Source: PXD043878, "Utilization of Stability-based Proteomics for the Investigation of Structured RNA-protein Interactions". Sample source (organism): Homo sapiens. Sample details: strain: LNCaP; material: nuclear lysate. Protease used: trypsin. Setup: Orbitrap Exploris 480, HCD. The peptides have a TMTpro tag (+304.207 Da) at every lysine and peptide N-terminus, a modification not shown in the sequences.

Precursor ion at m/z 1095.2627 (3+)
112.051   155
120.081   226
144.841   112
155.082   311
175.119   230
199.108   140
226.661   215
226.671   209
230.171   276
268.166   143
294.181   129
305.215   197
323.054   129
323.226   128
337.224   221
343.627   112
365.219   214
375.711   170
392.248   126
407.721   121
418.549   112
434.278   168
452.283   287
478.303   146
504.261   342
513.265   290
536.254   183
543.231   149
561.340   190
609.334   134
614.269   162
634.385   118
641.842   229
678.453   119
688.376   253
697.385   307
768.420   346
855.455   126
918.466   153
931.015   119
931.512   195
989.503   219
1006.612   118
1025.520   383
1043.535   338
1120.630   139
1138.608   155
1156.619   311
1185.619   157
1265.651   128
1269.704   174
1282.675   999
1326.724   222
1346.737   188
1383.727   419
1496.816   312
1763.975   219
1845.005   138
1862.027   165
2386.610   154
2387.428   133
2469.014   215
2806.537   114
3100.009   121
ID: FSGTASTSLLGPPPGLLTPPVATELSQNAR (0.99)
Molecular formula: C140[13C]7H240N36[15N]2O46 | Calculated monoisotopic mass: 3282.7784 Da | Precursor mass error: -3.7 ppm | Peptide ends: one end was not made by the enzyme
Ions assigned: 120.081 is imm(F), 155.082 is int(GP), 175.119 is y1, 199.108 is int(TP), 268.166 is int(LGP), 294.181 is int(PPV), 305.215 is intact tag, 365.219 is int(LGPP), 452.283 is b1, 478.303 is int(PPGLL), 641.842 is y12^2+, 688.376 is y6, 697.385 is b4, 768.420 is b5, 855.455 is b6, 918.466 is y8, 931.015 is y18^2+, 931.512 is y18^2+ isotope, 989.503 is y9, 1025.520 is b8-H2O, 1043.535 is b8, 1138.608 is b9-H2O, 1156.619 is b9, 1185.619 is y11, 1265.651 is y12-NH3, 1269.704 is b10, 1282.675 is y12, 1326.724 is b11, 1383.727 is y13, 1496.816 is y14, 1763.975 is y17